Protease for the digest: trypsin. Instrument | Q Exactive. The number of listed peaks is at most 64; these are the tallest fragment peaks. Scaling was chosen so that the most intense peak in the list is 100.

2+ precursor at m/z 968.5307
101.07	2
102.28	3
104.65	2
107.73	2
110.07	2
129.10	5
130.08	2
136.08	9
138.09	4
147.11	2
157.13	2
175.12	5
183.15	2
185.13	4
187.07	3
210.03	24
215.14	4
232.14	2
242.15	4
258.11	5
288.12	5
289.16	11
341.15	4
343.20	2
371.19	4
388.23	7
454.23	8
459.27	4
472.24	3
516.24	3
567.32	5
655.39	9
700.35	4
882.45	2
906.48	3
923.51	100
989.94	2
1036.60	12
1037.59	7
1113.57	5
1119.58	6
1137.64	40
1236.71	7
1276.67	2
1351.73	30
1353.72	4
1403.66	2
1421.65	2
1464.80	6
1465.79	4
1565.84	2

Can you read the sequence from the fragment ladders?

Precursor record: m/z 968.5307 | charge 2+ | neutral mass 1935.047 Da.

From a start of water plus a proton (19.018), the y ions read from the C-terminal end:
y1 175.12: +156.10 = R
y2 232.14: +57.02 = G
y3 289.16: +57.02 = G
y4 388.23: +99.07 = V
y5 459.27: +71.04 = A
y7 655.39: +196.12 = a gap that could be P + V
y? 923.51: +268.12 = residues left unassigned
y? 1036.60: +113.09 = L/I
y? 1137.64: +101.04 = T
y? 1236.71: +99.07 = V
y? 1351.73: +115.02 = D
Gap between the last y ion and the whole peptide (MH+): 584.32 = residues left unassigned

b series, N-terminal residue first, counted from a proton (1.007):
b2 185.13: +184.12 = a gap that could be A + L/I
b3 242.15: +57.02 = G
b4 371.19: +129.04 = perhaps E
b5 472.24: +101.05 = T
b7 700.35: +228.11 = a gap that could be D + L/I, or E + V, or M + P

The complement of y 1351.73 lies 113.09 from b 472.24: L/I

What the steps support is (184.12 Da)G(129.04 Da)TLDVTL(268.12 Da)(196.12 Da)AVGGR; they leave the rest open. Read L as L or I.

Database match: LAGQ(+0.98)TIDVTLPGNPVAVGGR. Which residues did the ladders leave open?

Gap 184.12 -> LA (184.121)
Gap 129.04 -> Q(+0.98) (129.043)
Gap 268.12 -> PGN (268.117)
Gap 196.12 -> PV (196.121)
Calculated mass 1935.043 Da; observed 1935.047 Da.

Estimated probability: 0.99
Fragment annotation:
  175.12 y1
  232.14 y2
  289.16 y3
  388.23 y4
  459.27 y5
  655.39 y7
  923.51 y10
  1036.60 y11
  1137.64 y12
  1236.71 y13
  1351.73 y14
  185.13 b2
  242.15 b3
  371.19 b4
  472.24 b5
  700.35 b7
  906.48 y10-NH3
  454.23 b5-H2O
  567.32 b6-H2O
  882.45 b9-H2O
  157.13 a2
  343.20 a4
  187.07 int(GQ(+0.98))
  215.14 int(TI)
  258.11 int(AGQ(+0.98))
  288.12 int(GQ(+0.98)T)